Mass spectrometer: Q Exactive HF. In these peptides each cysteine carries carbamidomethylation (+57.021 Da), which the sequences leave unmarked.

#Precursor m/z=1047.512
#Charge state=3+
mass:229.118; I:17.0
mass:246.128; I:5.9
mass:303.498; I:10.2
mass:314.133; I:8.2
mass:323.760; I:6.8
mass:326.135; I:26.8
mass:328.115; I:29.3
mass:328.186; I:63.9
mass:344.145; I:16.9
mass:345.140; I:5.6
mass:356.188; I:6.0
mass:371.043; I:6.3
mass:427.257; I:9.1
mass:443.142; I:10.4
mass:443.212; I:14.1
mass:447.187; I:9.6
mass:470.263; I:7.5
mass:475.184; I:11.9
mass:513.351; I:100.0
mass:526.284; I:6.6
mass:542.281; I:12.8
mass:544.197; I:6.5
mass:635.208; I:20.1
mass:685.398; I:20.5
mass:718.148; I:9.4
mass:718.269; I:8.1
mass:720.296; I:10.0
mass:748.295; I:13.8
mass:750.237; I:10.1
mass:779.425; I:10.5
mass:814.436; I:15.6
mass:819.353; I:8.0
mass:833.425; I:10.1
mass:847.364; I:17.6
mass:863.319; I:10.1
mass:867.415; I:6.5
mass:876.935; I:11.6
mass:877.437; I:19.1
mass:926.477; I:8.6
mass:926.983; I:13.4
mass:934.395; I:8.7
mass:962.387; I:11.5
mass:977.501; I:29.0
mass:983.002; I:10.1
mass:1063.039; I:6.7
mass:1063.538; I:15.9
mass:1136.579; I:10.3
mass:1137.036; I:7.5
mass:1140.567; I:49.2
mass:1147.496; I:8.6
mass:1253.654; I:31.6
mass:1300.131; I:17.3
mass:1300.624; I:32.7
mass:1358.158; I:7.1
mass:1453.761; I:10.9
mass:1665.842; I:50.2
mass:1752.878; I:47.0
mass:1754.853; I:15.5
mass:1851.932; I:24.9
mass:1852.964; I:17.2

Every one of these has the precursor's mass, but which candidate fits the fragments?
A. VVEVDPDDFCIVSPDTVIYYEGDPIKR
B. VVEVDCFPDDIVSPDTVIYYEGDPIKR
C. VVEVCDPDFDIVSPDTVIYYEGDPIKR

A

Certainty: 98%
Matched peaks: int. VE at 229.118 | int. PDT at 314.133 | int. EVD-H2O at 326.135 | int. DPD at 328.115 | b3 at 328.186 | int. EVD at 344.145 | b4 at 427.257 | int. DPDD at 443.142 | int. VEVD at 443.212 | int. PDDF at 475.184 | y4 at 513.351 | int. PDTVI at 526.284 | b5 at 542.281 | int. PDDFC at 635.208 | y6 at 685.398 | int. PDDFCI at 748.295 | y7 at 814.436 | y14++ at 833.425 | y15++ at 876.935 | y15++ M+1 at 877.437 | y16++ at 926.477 | y16++ M+1 at 926.983 | y8 at 977.501 | y17++ at 983.002 | y18++ at 1063.039 | y18++ M+1 at 1063.538 | y19++ at 1136.579 | y9 at 1140.567 | y10 at 1253.654 | y22++ at 1300.131 | y22++ M+1 at 1300.624 | y12 at 1453.761 | y14 at 1665.842 | y15 at 1752.878 | y16 at 1851.932 | y16 M+1 at 1852.964